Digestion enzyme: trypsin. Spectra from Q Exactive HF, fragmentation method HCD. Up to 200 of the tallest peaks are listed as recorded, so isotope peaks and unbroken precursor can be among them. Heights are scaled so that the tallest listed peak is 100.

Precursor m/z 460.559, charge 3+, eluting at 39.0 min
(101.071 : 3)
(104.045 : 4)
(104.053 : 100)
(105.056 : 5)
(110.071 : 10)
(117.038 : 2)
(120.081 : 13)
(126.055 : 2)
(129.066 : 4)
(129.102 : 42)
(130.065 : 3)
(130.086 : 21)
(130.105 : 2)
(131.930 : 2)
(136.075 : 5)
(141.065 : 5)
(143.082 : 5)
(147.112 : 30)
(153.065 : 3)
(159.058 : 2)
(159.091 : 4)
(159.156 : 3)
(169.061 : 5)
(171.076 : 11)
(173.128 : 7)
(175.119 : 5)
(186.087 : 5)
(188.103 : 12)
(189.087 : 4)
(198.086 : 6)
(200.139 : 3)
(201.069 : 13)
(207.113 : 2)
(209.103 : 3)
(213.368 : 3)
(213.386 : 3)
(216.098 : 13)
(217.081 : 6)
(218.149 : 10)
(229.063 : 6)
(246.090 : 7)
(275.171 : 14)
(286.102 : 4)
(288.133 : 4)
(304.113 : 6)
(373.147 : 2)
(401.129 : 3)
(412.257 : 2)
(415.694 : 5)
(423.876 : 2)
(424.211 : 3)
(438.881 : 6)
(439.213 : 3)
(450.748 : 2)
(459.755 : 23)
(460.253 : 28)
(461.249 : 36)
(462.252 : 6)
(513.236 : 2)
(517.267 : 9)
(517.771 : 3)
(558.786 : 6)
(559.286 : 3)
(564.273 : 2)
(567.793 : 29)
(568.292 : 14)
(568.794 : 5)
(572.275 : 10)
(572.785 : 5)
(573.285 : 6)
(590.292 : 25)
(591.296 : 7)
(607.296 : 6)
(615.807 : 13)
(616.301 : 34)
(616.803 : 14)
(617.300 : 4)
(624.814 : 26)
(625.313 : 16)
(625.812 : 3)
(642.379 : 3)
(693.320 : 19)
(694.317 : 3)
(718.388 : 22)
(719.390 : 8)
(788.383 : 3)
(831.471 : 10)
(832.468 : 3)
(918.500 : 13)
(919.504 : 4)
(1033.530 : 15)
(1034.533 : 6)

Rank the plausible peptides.
MNTDSLKEWGAK
Confidence: firm, 99%

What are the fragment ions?
147.112: y1, 218.149: y2, 275.171: y3, 590.292: y5, 718.388: y6, 831.471: y7, 918.500: y8, 1033.530: y9, 517.267: y9²⁺, 567.793: y10²⁺, 624.814: y11²⁺, 246.090: b2, 129.102: y1-H2O, 130.086: y1-NH3, 200.139: y2-H2O, 572.275: y5-H2O, 450.748: y8-H2O²⁺, 558.786: y10-H2O²⁺, 615.807: y11-H2O²⁺, 616.301: y11-NH3²⁺, 229.063: b2-NH3, 101.071: GA-CO internal, 129.066: GA internal, 188.103: NT-CO internal, 189.087: TD-CO internal, 198.086: NT-H2O internal, 216.098: NT internal, 217.081: TD internal, 286.102: TDS-H2O internal, 304.113: TDS internal, 373.147: EWG internal, 104.053: M immonium, 159.091: W immonium, 105.056: M immonium M+1, 130.105: y1-H2O M+1, 517.771: y9²⁺ M+1, 559.286: y10-H2O²⁺ M+1, 568.292: y10²⁺ M+1, 568.794: y10²⁺ M+2, 591.296: y5 M+1, 616.803: y11-NH3²⁺ M+1, 617.300: y11-NH3²⁺ M+2, 625.313: y11²⁺ M+1, 625.812: y11²⁺ M+2, 719.390: y6 M+1, 832.468: y7 M+1, 919.504: y8 M+1, 1034.533: y9 M+1

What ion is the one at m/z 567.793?
The ion y10²⁺ accounts for m/z 567.793: the last 10 residues (TDSLKEWGAK), charge 2+.